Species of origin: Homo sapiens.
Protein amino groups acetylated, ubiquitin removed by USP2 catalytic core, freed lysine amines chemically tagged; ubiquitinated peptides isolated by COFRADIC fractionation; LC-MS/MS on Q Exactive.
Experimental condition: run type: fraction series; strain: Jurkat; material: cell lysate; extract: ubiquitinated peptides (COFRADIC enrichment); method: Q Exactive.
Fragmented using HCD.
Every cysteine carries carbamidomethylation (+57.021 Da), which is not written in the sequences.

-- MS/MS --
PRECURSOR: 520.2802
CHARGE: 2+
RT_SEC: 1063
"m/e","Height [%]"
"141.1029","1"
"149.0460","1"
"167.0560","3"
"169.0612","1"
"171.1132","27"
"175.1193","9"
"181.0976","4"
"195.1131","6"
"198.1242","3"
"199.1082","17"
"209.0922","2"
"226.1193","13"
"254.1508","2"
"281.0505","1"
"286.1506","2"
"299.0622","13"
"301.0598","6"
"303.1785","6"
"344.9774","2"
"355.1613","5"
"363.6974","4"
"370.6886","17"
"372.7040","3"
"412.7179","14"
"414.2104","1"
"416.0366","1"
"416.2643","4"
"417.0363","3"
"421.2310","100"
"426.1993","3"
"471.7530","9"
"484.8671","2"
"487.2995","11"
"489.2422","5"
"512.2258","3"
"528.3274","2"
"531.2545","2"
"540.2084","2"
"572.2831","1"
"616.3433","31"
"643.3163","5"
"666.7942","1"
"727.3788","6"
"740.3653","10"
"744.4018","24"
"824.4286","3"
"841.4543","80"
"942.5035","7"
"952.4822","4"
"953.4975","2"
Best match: PTPQEAIQR (confidence 99%)
Modifications: none
Formula: C44H74N14O15
Theoretical neutral mass: 1038.5458 Da
Explained intensity: 79%
Protein: Charged multivesicular body protein 4b (CHMP4B, Q9H444)
Organism: Homo sapiens
Neutral mass: 1038.546 Da
Labelled peaks: 175.1193 (y1), 303.1785 (y2), 416.2643 (y3), 487.2995 (y4), 616.3433 (y5), 744.4018 (y6), 372.7040 (y6 2+), 841.4543 (y7), 421.2310 (y7 2+), 942.5035 (y8), 471.7530 (y8 2+), 199.1082 (b2), 286.1506 (y2-NH3), 727.3788 (y6-NH3), 363.6974 (y6-H2O 2+), 824.4286 (y7-NH3), 412.7179 (y7-NH3 2+), 181.0976 (b2-H2O), 171.1132 (a2), 198.1242 (internal-PQ-CO), 226.1193 (internal-PQ), 355.1613 (internal-PQE), 426.1993 (internal-PQEA)